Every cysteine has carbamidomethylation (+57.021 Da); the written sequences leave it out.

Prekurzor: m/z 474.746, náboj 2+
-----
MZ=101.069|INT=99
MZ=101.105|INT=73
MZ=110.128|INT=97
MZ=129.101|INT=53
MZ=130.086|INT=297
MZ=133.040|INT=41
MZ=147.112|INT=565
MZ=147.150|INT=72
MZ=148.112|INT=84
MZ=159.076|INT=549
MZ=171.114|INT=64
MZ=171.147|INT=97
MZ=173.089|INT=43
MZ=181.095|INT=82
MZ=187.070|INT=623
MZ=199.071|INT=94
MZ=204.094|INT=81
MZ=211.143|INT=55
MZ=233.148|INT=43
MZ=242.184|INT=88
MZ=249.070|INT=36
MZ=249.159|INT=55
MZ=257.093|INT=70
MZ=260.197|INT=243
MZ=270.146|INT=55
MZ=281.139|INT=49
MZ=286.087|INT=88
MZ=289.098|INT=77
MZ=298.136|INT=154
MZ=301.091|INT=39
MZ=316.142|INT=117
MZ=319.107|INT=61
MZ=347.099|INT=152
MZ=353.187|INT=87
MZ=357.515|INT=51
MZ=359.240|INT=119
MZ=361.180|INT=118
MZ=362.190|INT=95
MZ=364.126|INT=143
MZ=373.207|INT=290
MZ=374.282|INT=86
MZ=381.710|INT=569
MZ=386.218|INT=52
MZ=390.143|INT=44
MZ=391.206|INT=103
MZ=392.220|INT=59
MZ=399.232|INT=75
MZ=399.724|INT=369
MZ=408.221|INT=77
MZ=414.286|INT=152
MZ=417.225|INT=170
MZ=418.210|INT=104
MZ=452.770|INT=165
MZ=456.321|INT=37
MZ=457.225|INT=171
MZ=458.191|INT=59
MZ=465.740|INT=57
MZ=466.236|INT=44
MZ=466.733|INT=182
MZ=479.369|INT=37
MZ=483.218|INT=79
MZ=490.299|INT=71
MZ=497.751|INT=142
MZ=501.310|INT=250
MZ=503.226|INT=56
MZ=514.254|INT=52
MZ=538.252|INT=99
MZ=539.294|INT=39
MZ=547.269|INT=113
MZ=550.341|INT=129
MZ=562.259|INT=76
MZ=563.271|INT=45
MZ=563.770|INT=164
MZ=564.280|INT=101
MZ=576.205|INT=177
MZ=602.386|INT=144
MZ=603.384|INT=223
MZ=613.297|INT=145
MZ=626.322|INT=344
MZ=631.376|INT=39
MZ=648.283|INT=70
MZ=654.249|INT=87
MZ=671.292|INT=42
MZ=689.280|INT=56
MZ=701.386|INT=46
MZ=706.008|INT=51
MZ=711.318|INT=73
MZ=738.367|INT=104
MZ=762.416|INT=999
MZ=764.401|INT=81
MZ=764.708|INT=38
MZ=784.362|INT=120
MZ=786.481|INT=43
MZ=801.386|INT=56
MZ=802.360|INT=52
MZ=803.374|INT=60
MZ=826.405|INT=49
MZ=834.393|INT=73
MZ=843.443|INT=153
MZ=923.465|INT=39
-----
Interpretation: DACQTLLK - 99%
Modified residues: only the fixed ones
Chemical formula: C39H69N11O14S
Share of listed intensity explained: 43%
Source protein: Aldehyde oxidase (AOX1, Q06278)
Position in protein: 1101-1108
Stretches of unproven order: Q4-T5
Peak assignments: [(101.069, "immonium Q"), (101.105, "immonium K"), (129.101, "y1-H2O"), (130.086, "y1-NH3"), (147.112, "y1"), (159.076, "a2"), (187.070, "b2"), (242.184, "y2-H2O"), (260.197, "y2"), (319.107, "a3"), (347.099, "b3"), (381.710, "y6++"), (390.143, "int. CQT"), (408.221, "y7-H2O++"), (417.225, "y7++"), (456.321, "y4-H2O"), (465.740, "parent-H2O++"), (466.236, "parent-NH3++"), (503.226, "int. CQTL"), (576.205, "b5"), (602.386, "y5"), (671.292, "b6-H2O"), (689.280, "b6"), (762.416, "y6"), (784.362, "b7-H2O"), (802.360, "b7")]

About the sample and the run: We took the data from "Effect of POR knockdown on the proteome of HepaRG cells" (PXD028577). The sample originates from Homo sapiens. Sample conditions: strain: HepaRG; material: differentiated HepaRG cells; genotype: vector control. Proteolysis was carried out with trypsin. Data acquired on 6550 iFunnel Q-TOF LC/MS.